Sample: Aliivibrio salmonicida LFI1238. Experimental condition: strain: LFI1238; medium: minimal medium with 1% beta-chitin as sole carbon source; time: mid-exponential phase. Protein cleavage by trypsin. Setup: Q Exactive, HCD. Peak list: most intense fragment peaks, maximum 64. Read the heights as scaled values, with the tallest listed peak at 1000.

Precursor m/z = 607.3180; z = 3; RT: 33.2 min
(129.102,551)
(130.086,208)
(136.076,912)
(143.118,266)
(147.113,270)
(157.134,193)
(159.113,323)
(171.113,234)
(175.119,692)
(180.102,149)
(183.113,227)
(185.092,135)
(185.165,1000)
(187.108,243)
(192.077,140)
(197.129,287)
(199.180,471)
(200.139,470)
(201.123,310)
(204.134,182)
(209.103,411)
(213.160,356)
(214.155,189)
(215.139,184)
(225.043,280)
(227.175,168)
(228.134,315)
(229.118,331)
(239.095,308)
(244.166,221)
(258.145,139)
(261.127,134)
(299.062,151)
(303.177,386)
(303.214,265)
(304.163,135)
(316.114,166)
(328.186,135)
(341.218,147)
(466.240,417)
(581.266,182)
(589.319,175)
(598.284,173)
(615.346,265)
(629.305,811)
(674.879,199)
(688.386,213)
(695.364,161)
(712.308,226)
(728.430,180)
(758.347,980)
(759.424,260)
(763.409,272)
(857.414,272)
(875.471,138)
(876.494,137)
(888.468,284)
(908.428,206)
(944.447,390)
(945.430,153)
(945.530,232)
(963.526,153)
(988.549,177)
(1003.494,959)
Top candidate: AHPSLLSGLSVEYYGAR [0.99]
Modifications: none
Calculated mass: 1818.9264 Da
Precursor error: +3.1 ppm
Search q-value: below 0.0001
From protein: Ribosome-recycling factor (frr, B6EK54)
Species: Aliivibrio salmonicida
Residues the ladder does not order: A1-H2, P3-G8, G15-A16
Assigned peaks:
(129.102,551) n/a
(130.086,208) n/a
(136.076,912) imm. Y
(143.118,266) n/a
(147.113,270) n/a
(157.134,193) n/a
(159.113,323) n/a
(171.113,234) n/a
(175.119,692) y1
(180.102,149) n/a
(183.113,227) n/a
(185.092,135) n/a
(185.165,1000) n/a
(187.108,243) n/a
(192.077,140) n/a
(197.129,287) n/a
(199.180,471) n/a
(200.139,470) n/a
(201.123,310) n/a
(204.134,182) n/a
(209.103,411) b2
(213.160,356) n/a
(214.155,189) n/a
(215.139,184) n/a
(225.043,280) n/a
(227.175,168) n/a
(228.134,315) n/a
(229.118,331) n/a
(239.095,308) n/a
(244.166,221) n/a
(258.145,139) LSG internal
(261.127,134) n/a
(299.062,151) n/a
(303.177,386) y3
(303.214,265) n/a
(304.163,135) n/a
(316.114,166) n/a
(328.186,135) n/a
(341.218,147) n/a
(466.240,417) y4
(581.266,182) n/a
(589.319,175) n/a
(598.284,173) n/a
(615.346,265) n/a
(629.305,811) y5
(674.879,199) n/a
(688.386,213) n/a
(695.364,161) n/a
(712.308,226) n/a
(728.430,180) n/a
(758.347,980) y6
(759.424,260) n/a
(763.409,272) b8
(857.414,272) y7
(875.471,138) n/a
(876.494,137) b9
(888.468,284) n/a
(908.428,206) n/a
(944.447,390) y8
(945.430,153) n/a
(945.530,232) n/a
(963.526,153) b10
(988.549,177) n/a
(1003.494,959) n/a